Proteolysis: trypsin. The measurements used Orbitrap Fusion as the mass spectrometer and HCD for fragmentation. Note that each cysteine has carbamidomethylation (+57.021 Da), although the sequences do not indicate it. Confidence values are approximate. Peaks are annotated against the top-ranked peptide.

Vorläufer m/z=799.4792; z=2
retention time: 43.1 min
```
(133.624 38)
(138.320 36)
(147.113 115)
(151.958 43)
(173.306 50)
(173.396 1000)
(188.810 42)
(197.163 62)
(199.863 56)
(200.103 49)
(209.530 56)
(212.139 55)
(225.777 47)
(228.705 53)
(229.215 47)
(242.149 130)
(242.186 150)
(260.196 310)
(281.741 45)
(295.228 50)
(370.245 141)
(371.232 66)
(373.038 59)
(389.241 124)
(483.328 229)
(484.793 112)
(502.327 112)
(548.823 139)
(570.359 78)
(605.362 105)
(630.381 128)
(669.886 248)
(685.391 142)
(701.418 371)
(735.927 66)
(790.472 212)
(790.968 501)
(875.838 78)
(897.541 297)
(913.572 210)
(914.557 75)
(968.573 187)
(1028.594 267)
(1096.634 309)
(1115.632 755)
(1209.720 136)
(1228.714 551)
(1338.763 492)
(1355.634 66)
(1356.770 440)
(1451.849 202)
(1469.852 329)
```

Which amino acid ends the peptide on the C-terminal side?
Lysine, K.

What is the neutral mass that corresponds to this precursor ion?
1596.944 Da. Working: subtract the proton mass 1.00728 from the m/z, then multiply by 2.

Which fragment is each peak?
m/z 147.113: y1
m/z 200.103: internal-AQ
m/z 242.149: internal-LQ
m/z 242.186: b2
m/z 260.196: y2
m/z 370.245: b3
m/z 371.232: y3-18
m/z 389.241: y3
m/z 483.328: b4
m/z 484.793: b9(2+)
m/z 502.327: y4
m/z 548.823: b10(2+)
m/z 570.359: b5
m/z 605.362: b11(2+)
m/z 630.381: y5
m/z 669.886: b12(2+)
m/z 685.391: b6
m/z 701.418: y6
m/z 790.472: precursor-18(2+)
m/z 790.968: precursor-17(2+)
m/z 897.541: b8
m/z 913.572: y8
m/z 968.573: b9
m/z 1028.594: y9
m/z 1096.634: b10
m/z 1115.632: y10
m/z 1209.720: b11
m/z 1228.714: y11
m/z 1338.763: b12
m/z 1356.770: y12
m/z 1451.849: b13
m/z 1469.852: y13

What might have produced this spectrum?
KLQLSDLVAQLEIK
Confidence: secure

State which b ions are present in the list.
b2, b3, b4, b5, b6, b8, b9, b10, b11, b12 and b13.

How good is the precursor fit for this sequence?
With a calculated m/z of 799.4798, the error comes to -0.8 ppm.

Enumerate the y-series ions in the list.
y1, y2, y3, y4, y5, y6, y8, y9, y10, y11, y12 and y13.

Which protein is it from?
Putative zinc ribbon domain protein (FEAC_15470, A0A0D8FU14), residues 119 to 132.